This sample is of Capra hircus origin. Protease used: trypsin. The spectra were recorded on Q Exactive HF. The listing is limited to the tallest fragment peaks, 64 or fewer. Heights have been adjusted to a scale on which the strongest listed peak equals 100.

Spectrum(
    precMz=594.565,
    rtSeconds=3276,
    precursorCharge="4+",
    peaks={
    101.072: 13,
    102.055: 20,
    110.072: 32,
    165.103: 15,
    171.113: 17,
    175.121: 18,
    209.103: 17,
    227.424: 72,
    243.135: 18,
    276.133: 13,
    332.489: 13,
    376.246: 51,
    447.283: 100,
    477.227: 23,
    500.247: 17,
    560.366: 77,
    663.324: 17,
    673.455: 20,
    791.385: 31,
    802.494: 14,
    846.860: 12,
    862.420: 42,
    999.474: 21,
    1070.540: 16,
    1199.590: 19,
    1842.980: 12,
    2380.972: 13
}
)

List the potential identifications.
[iTRAQ8plex]-AALLEVFQEAHAQSVGMNR
Chance of being right: 0.99

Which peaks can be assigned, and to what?
- y1 +R, 175.121
- y4 +GMN, 477.227
- y6 +SV, 663.324
- y7 +Q, 791.385
- y8 +A, 862.420
- y9 +H, 999.474
- y9++, 500.247
- b1 +[iTRAQ8plex]-A, 376.246
- b2 +A, 447.283
- b3 +L, 560.366
- b4 +L, 673.455
- b5 +E, 802.494
- internal AH, 209.103
- internal LE, 243.135
- internal FQ, 276.133
- imm(Q), 101.072
- imm(E), 102.055
- imm(H), 110.072

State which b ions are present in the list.
b1, b2, b3, b4 and b5.

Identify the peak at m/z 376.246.
m/z 376.246 is labelled b1, which refers to the first residue (A), charge 1+.

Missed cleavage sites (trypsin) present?
No missed sites.